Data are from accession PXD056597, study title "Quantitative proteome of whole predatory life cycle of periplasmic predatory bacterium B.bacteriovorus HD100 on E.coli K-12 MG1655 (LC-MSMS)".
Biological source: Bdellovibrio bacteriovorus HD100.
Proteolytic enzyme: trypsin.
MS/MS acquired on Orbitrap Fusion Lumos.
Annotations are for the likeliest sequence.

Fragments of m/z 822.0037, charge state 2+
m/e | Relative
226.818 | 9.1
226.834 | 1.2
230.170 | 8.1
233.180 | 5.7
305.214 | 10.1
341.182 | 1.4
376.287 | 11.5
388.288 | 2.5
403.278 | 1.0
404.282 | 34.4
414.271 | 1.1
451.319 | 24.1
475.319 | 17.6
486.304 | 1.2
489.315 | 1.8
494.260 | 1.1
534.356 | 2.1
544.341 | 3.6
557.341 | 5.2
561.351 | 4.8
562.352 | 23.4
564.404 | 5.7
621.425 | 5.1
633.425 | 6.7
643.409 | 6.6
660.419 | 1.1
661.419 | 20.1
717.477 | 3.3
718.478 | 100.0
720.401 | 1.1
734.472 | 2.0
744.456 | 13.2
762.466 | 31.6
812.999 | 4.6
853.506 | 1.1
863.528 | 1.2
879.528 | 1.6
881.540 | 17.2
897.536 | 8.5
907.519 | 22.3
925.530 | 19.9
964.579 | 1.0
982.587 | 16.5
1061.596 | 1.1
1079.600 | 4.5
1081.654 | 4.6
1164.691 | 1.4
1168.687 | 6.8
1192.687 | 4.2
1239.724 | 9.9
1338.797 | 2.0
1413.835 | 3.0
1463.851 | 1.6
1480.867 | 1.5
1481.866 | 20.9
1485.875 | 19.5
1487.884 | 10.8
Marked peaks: y1 +K[TMTpro] (451.319), y2 +L (564.404), y3 +G (621.425), y4 +P (718.478), y5 +Y (881.540), y6 +T (982.587), y7 +V (1081.654), y8 +S (1168.687), y9 +A (1239.724), b1 +[TMTpro]-V (404.282), b2 +A (475.319), b3 +S (562.352), b4 +V (661.419), b5 +T (762.466), b6 +Y (925.530), b8 +PG (1079.600), b9 +L (1192.687), y6-H2O (964.579), b3-H2O (544.341), b4-H2O (643.409), b5-H2O (744.456), b6-H2O (907.519), b8-H2O (1061.596), a1 (376.287), a3 (534.356), a4 (633.425), a5 (734.472), a6 (897.536), a9 (1164.691), parent-H2O++ (812.999), tag ion (305.214)
Peptide call: [TMTpro]-VASVTYPGLK[TMTpro] (99%)
Chemical formula: C64[13C]14H129N13[15N]4O20 | Calculated mass: 1641.9951 Da | Precursor error: -1.4 ppm | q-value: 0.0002 | From protein: Cys/Met metabolism lyase (PLP-dependent) (Bd1386, Q6MN74) | Measured neutral mass: 1641.993 Da